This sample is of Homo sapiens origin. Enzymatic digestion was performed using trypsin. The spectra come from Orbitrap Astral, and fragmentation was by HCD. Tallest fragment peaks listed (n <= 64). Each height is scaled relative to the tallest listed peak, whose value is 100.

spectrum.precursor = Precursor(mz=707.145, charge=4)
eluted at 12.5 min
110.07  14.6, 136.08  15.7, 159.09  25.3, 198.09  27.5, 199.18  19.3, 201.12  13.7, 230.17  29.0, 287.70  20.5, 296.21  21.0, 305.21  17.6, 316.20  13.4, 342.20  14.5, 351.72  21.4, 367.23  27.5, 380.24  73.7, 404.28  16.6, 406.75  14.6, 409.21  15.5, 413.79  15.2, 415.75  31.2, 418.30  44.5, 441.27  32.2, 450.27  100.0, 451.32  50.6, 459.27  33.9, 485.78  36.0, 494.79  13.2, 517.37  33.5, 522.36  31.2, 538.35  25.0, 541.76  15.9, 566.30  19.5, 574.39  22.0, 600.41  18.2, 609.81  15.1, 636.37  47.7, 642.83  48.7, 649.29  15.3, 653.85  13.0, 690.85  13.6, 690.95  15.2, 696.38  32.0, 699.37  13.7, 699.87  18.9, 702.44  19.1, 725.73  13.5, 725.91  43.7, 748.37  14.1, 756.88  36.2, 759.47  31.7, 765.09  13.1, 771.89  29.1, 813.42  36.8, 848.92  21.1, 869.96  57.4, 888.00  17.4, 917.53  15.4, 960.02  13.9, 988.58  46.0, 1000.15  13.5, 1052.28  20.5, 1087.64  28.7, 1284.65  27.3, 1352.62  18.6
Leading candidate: no peptide assigned
Precursor neutral mass: 2824.551 Da